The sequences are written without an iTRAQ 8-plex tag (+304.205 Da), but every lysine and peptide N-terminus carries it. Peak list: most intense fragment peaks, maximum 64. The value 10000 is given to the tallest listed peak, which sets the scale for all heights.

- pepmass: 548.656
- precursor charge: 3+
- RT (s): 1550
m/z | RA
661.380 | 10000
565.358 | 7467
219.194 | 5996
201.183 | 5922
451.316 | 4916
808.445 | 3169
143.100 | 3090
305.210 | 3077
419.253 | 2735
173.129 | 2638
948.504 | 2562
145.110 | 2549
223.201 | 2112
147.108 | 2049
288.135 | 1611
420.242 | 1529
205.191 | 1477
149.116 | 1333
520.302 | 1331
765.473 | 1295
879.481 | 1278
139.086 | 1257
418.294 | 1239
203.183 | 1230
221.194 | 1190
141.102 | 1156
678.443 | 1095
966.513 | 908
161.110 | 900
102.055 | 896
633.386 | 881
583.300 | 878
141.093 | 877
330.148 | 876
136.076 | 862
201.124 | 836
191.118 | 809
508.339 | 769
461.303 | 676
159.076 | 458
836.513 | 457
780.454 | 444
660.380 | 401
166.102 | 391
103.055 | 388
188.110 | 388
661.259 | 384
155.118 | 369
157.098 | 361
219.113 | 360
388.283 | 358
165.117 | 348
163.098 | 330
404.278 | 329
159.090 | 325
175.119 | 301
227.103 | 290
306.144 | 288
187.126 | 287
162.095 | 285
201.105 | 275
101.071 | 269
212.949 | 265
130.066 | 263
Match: NELFASINK [99%]
Modified residues: only the fixed ones; Calculated monoisotopic mass: 1642.9504 Da; Share of listed intensity explained: 53%; Protein: Adenylyl cyclase-associated protein (A0A3Q1GGP0); Precursor neutral mass: 1642.946 Da; Stretches of unproven order: E2-L3
Marked peaks: y1+ +K at 451.316, y2+ +N at 565.358, y3+ +I at 678.443, y4+ +S at 765.473, y5+ +A at 836.513, b1+ +N at 419.253, b3+ +EL at 661.380, b4+ +F at 808.445, b5+ +A at 879.481, b6+ +S at 966.513, b6-H2O+ at 948.504, a2+ at 520.302, a3+ at 633.386, a4+ at 780.454, internal AS at 159.076, internal SI-CO at 173.129, internal FA-CO at 191.118, internal SI at 201.124, internal FA at 219.113, internal FAS-H2O at 288.135, internal FAS at 306.144, imm E at 102.055, tag ion at 305.210

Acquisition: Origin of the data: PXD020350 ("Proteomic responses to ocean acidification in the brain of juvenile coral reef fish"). Source species: Acanthochromis polyacanthus. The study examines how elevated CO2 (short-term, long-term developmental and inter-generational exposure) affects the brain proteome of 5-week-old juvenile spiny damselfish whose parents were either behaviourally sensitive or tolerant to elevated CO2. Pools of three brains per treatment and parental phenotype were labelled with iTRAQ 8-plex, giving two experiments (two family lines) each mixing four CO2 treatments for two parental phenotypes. Sample conditions: material: whole brain; time: juvenile, 5 weeks old; extract: protein, tryptic peptides, SCX fractionated; mixed channels: control and elevated CO2 (short-term, long-term, inter-generational) for sensitive and tolerant parental phenotypes. Digestion: trypsin. Instrument of acquisition: Q Exactive HF.